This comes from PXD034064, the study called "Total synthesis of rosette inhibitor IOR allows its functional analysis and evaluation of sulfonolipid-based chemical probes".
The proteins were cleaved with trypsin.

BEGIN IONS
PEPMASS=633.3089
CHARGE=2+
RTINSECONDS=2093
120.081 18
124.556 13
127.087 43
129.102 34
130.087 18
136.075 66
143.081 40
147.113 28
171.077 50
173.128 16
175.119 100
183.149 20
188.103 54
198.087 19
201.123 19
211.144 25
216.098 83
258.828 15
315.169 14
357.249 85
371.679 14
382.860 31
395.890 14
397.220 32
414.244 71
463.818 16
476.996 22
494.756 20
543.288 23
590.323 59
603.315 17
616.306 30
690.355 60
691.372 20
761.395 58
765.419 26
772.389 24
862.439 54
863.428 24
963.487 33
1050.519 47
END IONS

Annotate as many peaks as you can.
y1 +R 175.119, y4 +PAA 414.244, y5 +E 543.288, y6 +F 690.355, y7 +A 761.395, y8 +T 862.439, y9 +T 963.487, y10 +S 1050.519, b2 +NT 216.098, y4-NH3 397.220, b2-H2O 198.087, a2 188.103, int AA 143.081, imm. F 120.081

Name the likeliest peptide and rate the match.
NTSTTAFEPAAR, probability 0.99